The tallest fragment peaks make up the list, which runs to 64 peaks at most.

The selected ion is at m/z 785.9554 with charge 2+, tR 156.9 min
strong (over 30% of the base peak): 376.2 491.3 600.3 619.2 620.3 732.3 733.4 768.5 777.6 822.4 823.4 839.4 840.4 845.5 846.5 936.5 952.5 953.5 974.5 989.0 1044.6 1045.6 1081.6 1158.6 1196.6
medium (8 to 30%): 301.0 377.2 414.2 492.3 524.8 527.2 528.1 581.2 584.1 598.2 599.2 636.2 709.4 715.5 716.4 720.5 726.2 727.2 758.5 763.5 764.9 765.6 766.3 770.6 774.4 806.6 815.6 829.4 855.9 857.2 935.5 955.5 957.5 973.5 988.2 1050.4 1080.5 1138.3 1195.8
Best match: DNALLAQLIQDK(+229.16)
Match confidence: 0.99
Formula: C66[13C]4H120N17[15N]O22
Intensity explained: 33%
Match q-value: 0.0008
Species: Homo sapiens
Observed mass: 1569.896 Da
Peak annotations:
| m/z | ion |
|---|---|
| 301.0 | b3 |
| 376.2 | y1 |
| 414.2 | b4 |
| 491.3 | y2 |
| 492.3 | y2+i |
| 527.2 | b5 |
| 581.2 | b6-NH3 |
| 598.2 | b6 |
| 619.2 | y3 |
| 709.4 | b7-NH3 |
| 732.3 | y4 |
| 839.4 | b8 |
| 845.5 | y5 |
| 935.5 | b9-NH3 |
| 952.5 | b9 |
| 973.5 | y6 |
| 1044.6 | y7 |
| 1080.5 | b10 |

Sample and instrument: The sample was obtained from Homo sapiens. Proteins were digested with trypsin. The instrument in this experiment was Orbitrap Fusion; ions were fragmented by CID. Low-resolution MS/MS; allow 0.5 m/z on fragment masses.